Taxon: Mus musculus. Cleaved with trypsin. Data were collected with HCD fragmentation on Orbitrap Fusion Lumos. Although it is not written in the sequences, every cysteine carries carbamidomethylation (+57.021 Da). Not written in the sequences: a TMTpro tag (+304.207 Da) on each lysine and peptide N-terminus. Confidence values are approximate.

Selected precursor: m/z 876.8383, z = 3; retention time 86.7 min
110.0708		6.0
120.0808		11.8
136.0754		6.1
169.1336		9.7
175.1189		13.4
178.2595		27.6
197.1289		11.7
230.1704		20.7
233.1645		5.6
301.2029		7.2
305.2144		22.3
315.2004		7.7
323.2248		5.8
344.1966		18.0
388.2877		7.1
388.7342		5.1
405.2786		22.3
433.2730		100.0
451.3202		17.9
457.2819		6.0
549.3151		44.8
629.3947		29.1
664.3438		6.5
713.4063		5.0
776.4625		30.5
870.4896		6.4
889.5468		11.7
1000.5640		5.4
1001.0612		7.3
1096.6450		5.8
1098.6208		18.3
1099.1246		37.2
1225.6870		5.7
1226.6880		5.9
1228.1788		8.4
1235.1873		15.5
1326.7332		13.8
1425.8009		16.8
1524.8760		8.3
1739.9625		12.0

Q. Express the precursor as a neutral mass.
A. The m/z less the proton mass (1.00728), all multiplied by 3, is 2627.493 Da.

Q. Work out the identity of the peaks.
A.
* 433.2730 = b(1)
* 549.3151 = y(4)
* 1099.1246 = y(16)^2 iso1
* 776.4625 = b(4)
* 629.3947 = b(3)
* 305.2144 = whole tag
* 405.2786 = a(1)
* 1098.6208 = y(16)^2
* 344.1966 = int PVF
* 1425.8009 = y(9)
* 1326.7332 = y(8)
* 175.1189 = y(1)
* 1739.9625 = y(12)
* 120.0808 = imm F
* 197.1289 = int PV
* 889.5468 = b(5)
* 169.1336 = int PV-CO
* 1524.8760 = y(10)
* 1001.0612 = y(14)^2 iso1
* 664.3438 = y(5)
* 870.4896 = y(12)^2
* 457.2819 = int PVFI
* 1226.6880 = y(7) iso1
* 1096.6450 = y(6)
* 1225.6870 = y(7)
* 1000.5640 = y(14)^2
* 713.4063 = y(9)^2

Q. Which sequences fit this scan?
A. QPVFISQVVTEKDFLNR
Confidence in the match: almost certain
Runners-up: none

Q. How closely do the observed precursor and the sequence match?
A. Since the calculated m/z is 876.8383, the error works out to -0.1 ppm.

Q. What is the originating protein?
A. Protein transport protein Sec31A (Sec31a, Q3UPL0), residues 424 to 440.

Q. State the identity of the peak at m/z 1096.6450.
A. m/z 1096.6450 is assigned as y(6), that is, the last 6 residues (KDFLNR), charge 1+.